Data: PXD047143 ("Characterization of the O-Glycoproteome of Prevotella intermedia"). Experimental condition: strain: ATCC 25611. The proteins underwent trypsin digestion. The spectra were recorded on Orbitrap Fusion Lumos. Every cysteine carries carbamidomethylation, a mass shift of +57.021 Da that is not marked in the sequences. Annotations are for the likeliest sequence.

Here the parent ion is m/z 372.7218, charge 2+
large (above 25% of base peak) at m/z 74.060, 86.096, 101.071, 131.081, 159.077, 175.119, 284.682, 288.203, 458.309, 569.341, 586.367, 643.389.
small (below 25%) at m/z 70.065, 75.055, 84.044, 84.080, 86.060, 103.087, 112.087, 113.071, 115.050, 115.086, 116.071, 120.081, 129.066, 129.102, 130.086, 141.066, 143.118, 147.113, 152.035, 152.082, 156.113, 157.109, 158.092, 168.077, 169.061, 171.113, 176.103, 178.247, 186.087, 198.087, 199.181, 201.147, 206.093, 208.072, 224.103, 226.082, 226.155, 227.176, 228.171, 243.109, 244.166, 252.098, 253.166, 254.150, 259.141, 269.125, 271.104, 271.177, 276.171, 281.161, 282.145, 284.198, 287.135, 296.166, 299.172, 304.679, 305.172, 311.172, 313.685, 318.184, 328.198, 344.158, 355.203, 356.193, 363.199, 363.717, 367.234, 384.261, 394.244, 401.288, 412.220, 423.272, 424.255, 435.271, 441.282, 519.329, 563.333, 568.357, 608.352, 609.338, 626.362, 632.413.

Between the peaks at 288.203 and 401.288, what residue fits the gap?
With a residue mass of 113.084, leucine or isoleucine (L/I) matches the gap of 113.085.

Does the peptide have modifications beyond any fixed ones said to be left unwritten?
The answer is no.

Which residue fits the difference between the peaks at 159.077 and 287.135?
The interval measures 128.058 and matches glutamine (Q), residue mass 128.059.

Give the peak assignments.
175.119 y1 +R; 288.203 y2 +L; 401.288 y3 +I; 458.309 y4 +G; 586.367 y5 +Q; 643.389 y6 +G; 159.077 b2 +TG; 287.135 b3 +Q; 344.158 b4 +G; 157.109 y1-H2O; 158.092 y1-NH3; 271.177 y2-NH3; 384.261 y3-NH3; 441.282 y4-NH3; 569.341 y5-NH3; 626.362 y6-NH3; 313.685 y6-NH3++; 141.066 b2-H2O; 269.125 b3-H2O; 74.060 a1; 131.081 a2; 259.141 a3; 363.717 precursor-H2O++; 143.118 int GI-CO; 171.113 int GI; 186.087 int GQ; 199.181 int IL-CO; 227.176 int IL; 243.109 int GQG; 284.198 int GIL; 299.172 int QGI; 356.193 int GQGI; 84.044 Q-NH3 immonium; 86.096 L/I immonium; 101.071 Q immonium; 112.087 R-NH3 immonium

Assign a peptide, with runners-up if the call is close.
TGQGILR
Probability correct: 99%

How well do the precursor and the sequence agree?
The theoretical value, m/z 372.7218, yields a relative error of +0.1 ppm.

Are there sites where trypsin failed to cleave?
The peptide contains none.

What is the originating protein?
Phosphatidylinositol-4-phosphate 5-kinase (PIOMA14_I_0360, A0A0S3UH70), residues 231 to 237; number of other genes with the same peptide: 13.

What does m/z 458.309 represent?
The signal at m/z 458.309 corresponds to y4, namely the last 4 residues (GILR), charge 1+.